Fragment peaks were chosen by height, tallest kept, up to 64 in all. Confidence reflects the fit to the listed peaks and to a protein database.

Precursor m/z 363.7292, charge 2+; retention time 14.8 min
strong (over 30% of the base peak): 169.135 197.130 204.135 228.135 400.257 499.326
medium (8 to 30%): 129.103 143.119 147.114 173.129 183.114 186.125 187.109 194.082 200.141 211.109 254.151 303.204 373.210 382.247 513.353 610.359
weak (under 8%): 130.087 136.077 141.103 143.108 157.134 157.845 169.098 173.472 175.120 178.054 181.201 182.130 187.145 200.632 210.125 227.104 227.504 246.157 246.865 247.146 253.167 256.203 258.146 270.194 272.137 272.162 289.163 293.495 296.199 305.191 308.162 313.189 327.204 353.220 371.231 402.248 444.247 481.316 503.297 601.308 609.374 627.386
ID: VQVPVGK
Assignment confidence: 99%
Could also be: none found
Mods: none
Elemental formula: C33H59N9O9
Monoisotopic mass: 725.4436 Da
Matched intensity: 70%
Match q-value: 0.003
Neutral mass: 725.444 Da
Fragment annotation: 400.26: y(4), 204.14: y(2), 228.14: b(2), 499.33: y(5), 169.14: internal-VP-CO, 197.13: internal-VP, 211.11: b(2)-NH3, 129.10: y(1)-H2O, 303.20: y(3), 610.36: y(6)-NH3, 187.11: y(2)-NH3, 254.15: internal-PVG, 200.14: a(2), 186.13: y(2)-H2O, 147.11: y(1), 382.25: y(4)-H2O, 130.09: y(1)-NH3, 627.39: y(6), 200.63: y(4)++, 296.20: internal-VPV, 353.22: internal-VPVG, 210.13: b(2)-H2O, 327.20: b(3)

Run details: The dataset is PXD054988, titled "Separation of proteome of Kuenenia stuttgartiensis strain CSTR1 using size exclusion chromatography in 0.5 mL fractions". The origin of the sample is Candidatus Kuenenia stuttgartensis. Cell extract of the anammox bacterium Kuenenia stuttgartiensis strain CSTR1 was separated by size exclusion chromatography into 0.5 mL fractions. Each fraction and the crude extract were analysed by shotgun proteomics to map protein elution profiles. The sample: run type: fraction series; strain: CSTR1; material: cell extract; extract: size exclusion fraction F4 (0.5 mL); fraction: F4. Digestion was done with trypsin. Data were collected with HCD fragmentation on Orbitrap Fusion.